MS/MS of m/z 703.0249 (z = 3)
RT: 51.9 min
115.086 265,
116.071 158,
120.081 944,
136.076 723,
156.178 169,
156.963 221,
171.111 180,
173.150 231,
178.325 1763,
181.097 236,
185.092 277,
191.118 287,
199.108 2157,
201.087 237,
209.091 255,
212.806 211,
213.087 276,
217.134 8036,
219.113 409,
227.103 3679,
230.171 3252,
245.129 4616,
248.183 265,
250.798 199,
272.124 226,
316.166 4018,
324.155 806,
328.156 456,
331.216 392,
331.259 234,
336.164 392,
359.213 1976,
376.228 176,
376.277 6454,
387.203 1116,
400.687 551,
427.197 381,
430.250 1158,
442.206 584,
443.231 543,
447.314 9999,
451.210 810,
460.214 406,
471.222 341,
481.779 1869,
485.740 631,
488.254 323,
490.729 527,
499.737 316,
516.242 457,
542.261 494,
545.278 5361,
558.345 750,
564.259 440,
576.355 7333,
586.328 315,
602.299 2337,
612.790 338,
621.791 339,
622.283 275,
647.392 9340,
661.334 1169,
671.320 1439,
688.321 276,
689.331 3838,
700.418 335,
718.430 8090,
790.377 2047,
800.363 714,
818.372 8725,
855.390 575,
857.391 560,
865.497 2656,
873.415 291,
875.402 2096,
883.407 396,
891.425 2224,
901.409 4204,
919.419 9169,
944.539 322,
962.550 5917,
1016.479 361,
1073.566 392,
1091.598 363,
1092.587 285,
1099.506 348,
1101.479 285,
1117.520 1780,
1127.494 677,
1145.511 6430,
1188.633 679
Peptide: [+229.1629]-EADGSETPEPFAAEAK[+229.1629]
Certainty: confident
Mods: a TMT 6/10/11-plex tag on the N-terminus and a TMT 6/10/11-plex tag on K16 | Molecular formula: C86[13C]8H145N19[15N]2O33 | Calculated monoisotopic mass: 2106.0523 Da | Intensity explained: 88% | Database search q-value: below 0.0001 | Source protein: Staphylococcal nuclease domain-containing protein 1 (SND1, Q7KZF4) | Position in protein: 234-249 | Species: Homo sapiens | Neutral mass: 2106.053 Da | Order taken from the database: none
Peak annotations:
y1+ 376.277
y2+ 447.314
y3+ 576.355
y4+ 647.392
y5+ 718.430
y6+ 865.497
y7+ 962.550
y7++ 481.779
y8+ 1091.598
b1+ 359.213
b2+ 430.250
b3+ 545.278
b4+ 602.299
b5+ 689.331
b6+ 818.372
b7+ 919.419
b8+ 1016.479
b9+ 1145.511
y3-H2O+ 558.345
y5-H2O+ 700.418
y7-H2O+ 944.539
b5-H2O+ 671.320
b6-H2O+ 800.363
b7-H2O+ 901.409
b9-H2O+ 1127.494
a1+ 331.216
a5+ 661.334
a6+ 790.377
a7+ 891.425
a9+ 1117.520
TP-CO internal 171.111
TP-H2O internal 181.097
FA-CO internal 191.118
TP internal 199.108
AE internal 201.087
PE-H2O internal 209.091
PF-CO internal 217.134
FA internal 219.113
PE internal 227.103
PF internal 245.129
AAE internal 272.124
PFA internal 316.166
PEP internal 324.155
PFAA internal 387.203
PEPF internal 471.222
PFAAE internal 516.242
PEPFA internal 542.261
imm. F 120.081
whole tag 230.171

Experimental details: Organism: Homo sapiens. The sample: material: cultured cells. Proteins were subjected to digestion with trypsin. Spectra were acquired by HCD fragmentation; the instrument was Orbitrap Fusion Lumos.